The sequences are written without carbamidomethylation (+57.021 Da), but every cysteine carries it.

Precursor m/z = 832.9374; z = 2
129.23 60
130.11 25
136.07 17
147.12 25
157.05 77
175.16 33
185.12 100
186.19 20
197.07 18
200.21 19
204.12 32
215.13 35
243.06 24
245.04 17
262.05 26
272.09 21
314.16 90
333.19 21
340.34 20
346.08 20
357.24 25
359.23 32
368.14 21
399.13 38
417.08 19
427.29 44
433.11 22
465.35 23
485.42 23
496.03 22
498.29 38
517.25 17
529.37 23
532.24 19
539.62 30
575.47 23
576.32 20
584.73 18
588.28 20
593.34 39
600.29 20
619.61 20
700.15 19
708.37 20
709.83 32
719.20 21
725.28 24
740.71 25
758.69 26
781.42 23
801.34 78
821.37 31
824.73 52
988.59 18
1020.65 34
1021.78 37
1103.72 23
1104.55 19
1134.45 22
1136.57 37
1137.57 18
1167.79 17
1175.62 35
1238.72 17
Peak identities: 147.12 -> y1 +K, 204.12 -> y2 +G, 465.35 -> y4 +NF, 593.34 -> y5 +K, 708.37 -> y6 +D, 821.37 -> y7 +I, 1020.65 -> y9 +AQ, 1238.72 -> y11 +AM[Oxidation], 185.12 -> b2 +AL, 314.16 -> b3 +E, 427.29 -> b4 +L, 498.29 -> b5 +A, 333.19 -> y3-H2O, 157.05 -> a2, 575.47 -> y10-H2O++ or y5-H2O, 824.73 -> p-NH3++
Matches:
- ALELAM[Oxidation]AQIDKNFGK (confidence 99%)
Modified residues: oxidation on M6
Explained intensity: 35%
Backbone bonds with an ion: 11 of 14
Protein's organism: Mycolicibacterium smegmatis
Observed mass: 1663.860 Da
Residues the ladder does not order: A1-L2, A7-Q8, N12-F13

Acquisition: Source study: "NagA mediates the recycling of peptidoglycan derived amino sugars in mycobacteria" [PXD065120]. The sample derives from Mycolicibacterium smegmatis. The sample: material: whole cells; medium: Middlebrook 7H9; time: mid-exponential phase (OD600 0.8); genotype: wild type. Protein cleavage by trypsin. Spectrometer: Orbitrap Fusion. Fragment masses are of low resolution, good to about 0.5 m/z.